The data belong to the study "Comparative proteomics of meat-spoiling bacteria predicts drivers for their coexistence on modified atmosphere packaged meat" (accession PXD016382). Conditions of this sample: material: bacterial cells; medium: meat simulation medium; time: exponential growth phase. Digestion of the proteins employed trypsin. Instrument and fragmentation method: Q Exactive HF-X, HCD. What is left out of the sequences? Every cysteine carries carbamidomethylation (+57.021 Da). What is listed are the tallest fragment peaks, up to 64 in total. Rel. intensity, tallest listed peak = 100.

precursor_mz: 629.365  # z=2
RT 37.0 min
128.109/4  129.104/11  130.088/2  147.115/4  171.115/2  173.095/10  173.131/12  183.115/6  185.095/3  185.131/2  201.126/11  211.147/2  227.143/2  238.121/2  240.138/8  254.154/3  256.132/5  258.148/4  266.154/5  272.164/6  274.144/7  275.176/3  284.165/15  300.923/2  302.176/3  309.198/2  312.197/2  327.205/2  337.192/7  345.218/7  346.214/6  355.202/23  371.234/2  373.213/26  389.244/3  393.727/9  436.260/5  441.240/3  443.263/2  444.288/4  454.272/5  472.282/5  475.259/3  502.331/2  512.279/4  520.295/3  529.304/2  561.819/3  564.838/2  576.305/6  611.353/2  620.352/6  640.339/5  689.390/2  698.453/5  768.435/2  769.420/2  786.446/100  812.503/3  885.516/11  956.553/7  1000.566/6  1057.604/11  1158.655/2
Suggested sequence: VTTAVPLTEAQK
Posterior probability: 99%
Formula: C55H96N14O19
Theoretical neutral mass: 1256.6976 Da
Explained intensity: 84%
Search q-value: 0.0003
Protein: ATP synthase subunit delta (atpH, A0A2R7ZYI1)
Location: 113-124
Taxon: Carnobacterium divergens
Stretches of unproven order: none
Assignments:
128.109/4[?]  129.104/11[y1-H2O]  130.088/2[y1-NH3]  147.115/4[y1]  171.115/2[int. AV]  173.095/10[int. TA]  173.131/12[a2]  183.115/6[b2-H2O]  185.095/3[?]  185.131/2[?]  201.126/11[b2]  211.147/2[int. PL]  227.143/2[?]  238.121/2[?]  240.138/8[?]  254.154/3[int. TAV-H2O]  256.132/5[int. TTA-H2O]  258.148/4[y2-NH3]  266.154/5[?]  272.164/6[int. TAV]  274.144/7[int. TTA]  275.176/3[y2]  284.165/15[b3-H2O]  300.923/2[?]  302.176/3[b3]  309.198/2[?]  312.197/2[int. PLT]  327.205/2[?]  337.192/7[?]  345.218/7[a4]  346.214/6[y3]  355.202/23[b4-H2O]  371.234/2[?]  373.213/26[b4]  389.244/3[?]  393.727/9[y7²⁺]  436.260/5[?]  441.240/3[int. PLTE]  443.263/2[y8²⁺]  444.288/4[a5]  454.272/5[b5-H2O]  472.282/5[b5]  475.259/3[y4]  502.331/2[?]  512.279/4[int. PLTEA]  520.295/3[y10-H2O²⁺]  529.304/2[y10²⁺]  561.819/3[?]  564.838/2[?]  576.305/6[y5]  611.353/2[?]  620.352/6[precursor-H2O²⁺]  640.339/5[int. PLTEAQ]  689.390/2[y6]  698.453/5[?]  768.435/2[y7-H2O]  769.420/2[y7-NH3]  786.446/100[y7]  812.503/3[?]  885.516/11[y8]  956.553/7[y9]  1000.566/6[?]  1057.604/11[y10]  1158.655/2[y11]